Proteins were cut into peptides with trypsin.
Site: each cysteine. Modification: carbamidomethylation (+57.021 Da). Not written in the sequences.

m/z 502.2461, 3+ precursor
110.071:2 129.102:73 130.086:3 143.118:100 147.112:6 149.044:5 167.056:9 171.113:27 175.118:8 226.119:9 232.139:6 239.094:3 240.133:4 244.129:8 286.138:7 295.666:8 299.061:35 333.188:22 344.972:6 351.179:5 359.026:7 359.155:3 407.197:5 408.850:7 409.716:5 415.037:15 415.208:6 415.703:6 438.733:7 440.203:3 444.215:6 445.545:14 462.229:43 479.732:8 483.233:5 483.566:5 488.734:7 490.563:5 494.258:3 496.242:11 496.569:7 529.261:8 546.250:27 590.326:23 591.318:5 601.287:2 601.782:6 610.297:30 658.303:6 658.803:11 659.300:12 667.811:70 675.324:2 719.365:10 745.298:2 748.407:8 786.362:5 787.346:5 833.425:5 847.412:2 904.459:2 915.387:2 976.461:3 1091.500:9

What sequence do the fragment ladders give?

The precursor is at m/z 502.2461, its charge is 3+, and its neutral mass is 1503.716 Da.

In the y series, reading runs from the C-terminus and begins at water plus a proton (19.018):
y1 175.118: +156.100 = R
y2 232.139: +57.021 = G
y3 333.188: +101.049 = T
y4 462.229: +129.041 = E
y5 590.326: +128.097 = K
y6 719.365: +129.039 = E
y7 847.412: +128.047 = Q
y8 976.461: +129.049 = E
y9 1091.500: +115.039 = D
Remaining mass between the last y ion and MH+: 413.22 = a gap that this step does not resolve

Beginning at a proton (1.007), read the b ions from the N-terminus:
b2 171.113: +170.106 = a gap that may be A + V, or G + L/I (this step gives no order)
b3 286.138: +115.025 = D
b5 529.261: +243.123 = a gap that may be D + K, or R + S (this step gives no order)
b6 658.303: +129.042 = E
b7 786.362: +128.059 = Q

Given the precursor mass, the b ion at 286.138 and the y ion at 1091.500 break bonds that are 128.09 apart: K

That gives <170.106>DKDEQEKETGR; these steps do not settle the rest.

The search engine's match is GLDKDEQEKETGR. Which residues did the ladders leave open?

Gap 170.106 -> GL (170.106)
Calculated mass 1503.717 Da; observed 1503.716 Da.

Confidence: very high
Fragment ions:
  143.118 a2
  667.811 y11++
  462.229 y4
  610.297 y10++
  171.113 b2
  546.250 y9++
  590.326 y5
  333.188 y3
  445.545 y11+++
  659.300 y11-NH3++
  496.242 precursor-H2O+++
  658.803 y11-H2O++
  719.365 y6
  1091.500 y9
  479.732 y8-H2O++
  295.666 y5++
  244.129 internal-DK
  175.118 y1
  529.261 b5
  488.734 y8++
  286.138 b3
  496.569 precursor-NH3+++
  601.782 y10-NH3++
  658.303 b6
  415.703 y7-NH3++
  444.215 y4-H2O
  232.139 y2
  415.208 y7-H2O++
  786.362 b7
  351.179 y6-H2O++
  359.155 internal-DKD
  976.461 y8
  601.287 y10-H2O++
  847.412 y7